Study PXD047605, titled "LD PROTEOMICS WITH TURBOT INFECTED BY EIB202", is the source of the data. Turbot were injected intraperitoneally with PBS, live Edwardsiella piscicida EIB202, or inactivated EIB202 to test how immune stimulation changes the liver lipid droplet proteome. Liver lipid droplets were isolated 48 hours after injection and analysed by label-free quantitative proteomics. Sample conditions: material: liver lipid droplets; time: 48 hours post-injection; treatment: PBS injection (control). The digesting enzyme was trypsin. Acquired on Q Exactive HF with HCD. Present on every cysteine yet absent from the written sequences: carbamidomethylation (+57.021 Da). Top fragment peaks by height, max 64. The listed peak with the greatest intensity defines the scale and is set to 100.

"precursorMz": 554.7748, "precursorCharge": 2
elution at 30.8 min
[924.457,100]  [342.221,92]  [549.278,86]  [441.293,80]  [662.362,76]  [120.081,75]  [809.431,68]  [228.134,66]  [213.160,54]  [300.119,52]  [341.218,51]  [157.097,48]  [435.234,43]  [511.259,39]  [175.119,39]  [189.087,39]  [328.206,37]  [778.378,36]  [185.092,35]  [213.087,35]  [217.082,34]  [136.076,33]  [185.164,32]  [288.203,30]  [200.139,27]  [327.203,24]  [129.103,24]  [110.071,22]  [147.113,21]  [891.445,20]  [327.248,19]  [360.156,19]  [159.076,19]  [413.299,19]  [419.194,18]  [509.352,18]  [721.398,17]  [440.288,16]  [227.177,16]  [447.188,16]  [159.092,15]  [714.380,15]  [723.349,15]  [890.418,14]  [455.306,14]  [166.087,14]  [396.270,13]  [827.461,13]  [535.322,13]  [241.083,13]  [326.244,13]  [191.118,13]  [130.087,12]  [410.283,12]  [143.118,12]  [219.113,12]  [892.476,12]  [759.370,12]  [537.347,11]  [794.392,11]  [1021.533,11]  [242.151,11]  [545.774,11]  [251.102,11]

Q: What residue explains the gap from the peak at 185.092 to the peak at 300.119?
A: Gap of 115.027 observed, consistent with residue mass 115.027 for aspartate (D).

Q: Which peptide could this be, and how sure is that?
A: SPDFINPYR (prob. 99%)

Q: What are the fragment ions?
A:
175.119  y1
435.234  y3
549.278  y4
662.362  y5
809.431  y6
924.457  y7
511.259  y8 2+
185.092  b2
300.119  b3
447.188  b4
157.097  a2
419.194  a4
545.774  precursor-H2O 2+
360.156  PDF internal
120.081  immonium F
136.076  immonium Y

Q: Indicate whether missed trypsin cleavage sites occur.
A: None were missed.

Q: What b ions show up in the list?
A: b2, b3 and b4.